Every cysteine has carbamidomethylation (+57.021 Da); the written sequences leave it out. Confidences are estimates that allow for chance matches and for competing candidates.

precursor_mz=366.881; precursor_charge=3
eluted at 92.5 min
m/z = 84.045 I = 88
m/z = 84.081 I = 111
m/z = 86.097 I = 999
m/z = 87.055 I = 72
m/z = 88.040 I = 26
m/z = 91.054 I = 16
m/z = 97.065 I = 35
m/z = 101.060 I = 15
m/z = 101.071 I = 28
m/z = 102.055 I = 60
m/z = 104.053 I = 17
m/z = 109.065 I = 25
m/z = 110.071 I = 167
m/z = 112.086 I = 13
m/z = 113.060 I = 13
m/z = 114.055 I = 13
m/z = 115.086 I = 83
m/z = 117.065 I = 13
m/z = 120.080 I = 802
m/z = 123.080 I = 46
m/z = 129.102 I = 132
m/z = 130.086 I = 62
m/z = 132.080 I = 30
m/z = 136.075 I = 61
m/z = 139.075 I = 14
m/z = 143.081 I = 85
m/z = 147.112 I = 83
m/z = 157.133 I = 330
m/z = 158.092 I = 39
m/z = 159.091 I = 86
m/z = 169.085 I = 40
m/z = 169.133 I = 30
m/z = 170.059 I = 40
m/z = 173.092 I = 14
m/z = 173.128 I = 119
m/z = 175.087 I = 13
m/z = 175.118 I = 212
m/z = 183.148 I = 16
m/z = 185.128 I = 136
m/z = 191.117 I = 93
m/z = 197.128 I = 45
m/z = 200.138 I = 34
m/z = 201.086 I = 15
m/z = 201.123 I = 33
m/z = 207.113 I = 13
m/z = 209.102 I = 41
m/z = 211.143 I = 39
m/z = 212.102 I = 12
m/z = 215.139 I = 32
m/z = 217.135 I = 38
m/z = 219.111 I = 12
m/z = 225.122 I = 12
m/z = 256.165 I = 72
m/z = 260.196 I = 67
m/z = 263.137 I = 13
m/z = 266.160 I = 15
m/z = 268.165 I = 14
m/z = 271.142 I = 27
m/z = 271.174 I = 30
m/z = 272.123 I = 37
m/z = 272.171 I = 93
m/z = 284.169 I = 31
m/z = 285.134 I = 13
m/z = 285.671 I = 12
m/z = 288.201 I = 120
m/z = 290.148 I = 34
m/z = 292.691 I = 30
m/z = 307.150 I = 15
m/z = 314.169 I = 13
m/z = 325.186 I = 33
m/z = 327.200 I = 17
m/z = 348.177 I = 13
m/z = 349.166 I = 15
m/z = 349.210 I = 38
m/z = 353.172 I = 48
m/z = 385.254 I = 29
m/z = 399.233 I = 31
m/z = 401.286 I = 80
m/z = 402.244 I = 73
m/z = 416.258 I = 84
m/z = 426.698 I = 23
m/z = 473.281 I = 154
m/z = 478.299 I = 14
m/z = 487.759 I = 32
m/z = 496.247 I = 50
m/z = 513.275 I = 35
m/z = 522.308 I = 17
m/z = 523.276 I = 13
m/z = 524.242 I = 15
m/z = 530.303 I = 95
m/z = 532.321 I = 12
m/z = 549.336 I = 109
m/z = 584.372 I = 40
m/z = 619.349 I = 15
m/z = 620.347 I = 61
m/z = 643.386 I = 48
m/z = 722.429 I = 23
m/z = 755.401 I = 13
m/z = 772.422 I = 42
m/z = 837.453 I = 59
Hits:
1. ALAAELNQLR | 0.99
Molecular formula: C47H83N15O15
Calculated mass: 1097.6193 Da
Source protein: Glial fibrillary acidic protein (Gfap, P03995)
Residues: 93-102
Species: Mus musculus
Observed mass: 1097.621 Da
Assignments:
imm E-H2O 84.05
imm L/I 86.10
imm N 87.06
imm Q 101.07
imm E 102.06
imm R-NH3 112.09
a2 157.13
y1-NH3 158.09
y1 175.12
b2 185.13
b3 256.17
y2-NH3 271.17
AAE internal 272.12
y2 288.20
AEL internal 314.17
b4 327.20
y3-NH3 399.23
y3 416.26
y4-NH3 513.28
y4 530.30
y5 643.39
y6-NH3 755.40
y6 772.42

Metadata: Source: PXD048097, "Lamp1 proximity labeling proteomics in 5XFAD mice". Species sampled: Mus musculus. Conditions of this sample: treatment: proximity labeling with Lamp1 bait. Cleavage enzyme: trypsin. The instrument was Q Exactive, and the fragmentation method was HCD.